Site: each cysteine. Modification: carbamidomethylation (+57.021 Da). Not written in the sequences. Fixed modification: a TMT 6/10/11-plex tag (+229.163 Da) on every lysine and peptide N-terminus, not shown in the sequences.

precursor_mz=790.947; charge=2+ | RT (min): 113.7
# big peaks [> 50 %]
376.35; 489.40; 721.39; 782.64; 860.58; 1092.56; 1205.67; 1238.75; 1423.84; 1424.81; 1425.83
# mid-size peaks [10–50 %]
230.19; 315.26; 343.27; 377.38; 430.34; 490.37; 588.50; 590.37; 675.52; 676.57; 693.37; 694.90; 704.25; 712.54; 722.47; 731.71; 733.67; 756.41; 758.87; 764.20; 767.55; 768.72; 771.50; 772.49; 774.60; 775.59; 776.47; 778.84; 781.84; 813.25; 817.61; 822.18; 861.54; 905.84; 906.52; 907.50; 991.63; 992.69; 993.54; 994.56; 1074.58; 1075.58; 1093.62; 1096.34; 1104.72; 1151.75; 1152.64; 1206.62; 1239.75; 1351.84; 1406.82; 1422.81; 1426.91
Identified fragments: a1 at 315.26, b1 at 343.27, y1 at 376.35, y1+i at 377.38, b2 at 430.34, y2 at 489.40, y2+i at 490.37, y3 at 588.50, b3 at 590.37, y4 at 675.52, y4+i at 676.57, a4 at 693.37, b4 at 721.39, b4+i at 722.47, y5-H2O at 771.50, y5-NH3 at 772.49, precursor-H2O^2 at 781.84, y6 at 860.58, y6+i at 861.54, b6 at 906.52, b6+i at 907.50, y7 at 991.63, y7+i at 992.69, b7 at 993.54, b7+i at 994.56, b8-H2O at 1074.58, b8 at 1092.56, b8+i at 1093.62, y8 at 1151.75, y8+i at 1152.64, b9 at 1205.67, b9+i at 1206.62, y9 at 1238.75, y9+i at 1239.75
Assignment: LSCMANSVIK
Assignment confidence: 0.99
Mods: only the fixed ones | Elemental formula: C62[13C]8H123N15[15N]2O19S2 | Monoisotopic mass: 1579.8832 Da | Intensity explained: 62% | Backbone bonds with an ion: 8 of 9 | From protein: Telomere-associated protein RIF1 (RIF1, Q5UIP0) | Measured neutral mass: 1579.879 Da | Stretches of unproven order: A5-N6

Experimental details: Source species: Homo sapiens. The digestion used trypsin. These are CID spectra acquired on Orbitrap Fusion. Expect fragment mass errors of up to 0.5 m/z.